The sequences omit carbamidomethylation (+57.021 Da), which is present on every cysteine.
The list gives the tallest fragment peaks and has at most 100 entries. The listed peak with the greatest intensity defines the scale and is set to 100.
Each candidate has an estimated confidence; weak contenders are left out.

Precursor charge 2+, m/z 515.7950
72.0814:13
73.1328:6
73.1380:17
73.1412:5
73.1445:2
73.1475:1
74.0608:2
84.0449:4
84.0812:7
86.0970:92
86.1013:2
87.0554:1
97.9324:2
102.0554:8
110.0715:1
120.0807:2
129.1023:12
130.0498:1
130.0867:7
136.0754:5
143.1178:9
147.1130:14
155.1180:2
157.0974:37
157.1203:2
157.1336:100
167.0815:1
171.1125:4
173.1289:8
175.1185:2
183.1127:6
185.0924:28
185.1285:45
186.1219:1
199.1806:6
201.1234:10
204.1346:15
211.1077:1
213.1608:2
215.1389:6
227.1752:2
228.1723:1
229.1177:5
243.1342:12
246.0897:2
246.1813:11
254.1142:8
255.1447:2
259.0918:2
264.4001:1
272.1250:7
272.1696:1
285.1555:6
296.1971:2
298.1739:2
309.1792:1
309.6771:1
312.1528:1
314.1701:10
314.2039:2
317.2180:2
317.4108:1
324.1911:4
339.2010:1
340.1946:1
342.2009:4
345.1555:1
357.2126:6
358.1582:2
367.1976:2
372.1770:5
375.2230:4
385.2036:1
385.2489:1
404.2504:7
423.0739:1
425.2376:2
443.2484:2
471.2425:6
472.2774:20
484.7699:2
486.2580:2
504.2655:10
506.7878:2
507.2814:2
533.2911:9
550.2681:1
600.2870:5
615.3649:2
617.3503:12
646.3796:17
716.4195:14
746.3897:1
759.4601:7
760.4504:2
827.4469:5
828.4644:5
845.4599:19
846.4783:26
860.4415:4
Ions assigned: 84.0449 = E-H2O immonium, 84.0812 = K-NH3 immonium, 86.0970 = L/I immonium, 102.0554 = E immonium, 129.1023 = y1-H2O, 130.0867 = y1-NH3, 147.1130 = y1, 157.0974 = a2, 167.0815 = b2-H2O, 185.0924 = b2, 186.1219 = y2-H2O, 204.1346 = y2, 254.1142 = b3-H2O, 272.1250 = b3, 298.1739 = int(PSL), 317.2180 = y3, 357.2126 = a4, 367.1976 = b4-H2O, 385.2036 = b4, 404.2504 = y4, 443.2484 = int(SLLE), 472.2774 = y9++, 506.7878 = prec-H2O++, 507.2814 = prec-NH3++, 533.2911 = y5, 646.3796 = y6, 759.4601 = y7, 827.4469 = b8
What it could be:
1. SPSLLESIGK (0.99)
Modified residues: none
Calculated monoisotopic mass: 1029.5706 Da
Mass error: +4.7 ppm
Share of listed intensity explained: 41%
Order not shown by the fragments: none

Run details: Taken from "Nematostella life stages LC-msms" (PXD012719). This one is from Nematostella vectensis. Proteins were cut into peptides with trypsin. Mass spectrometer: Q Exactive. Fragmentation method: HCD.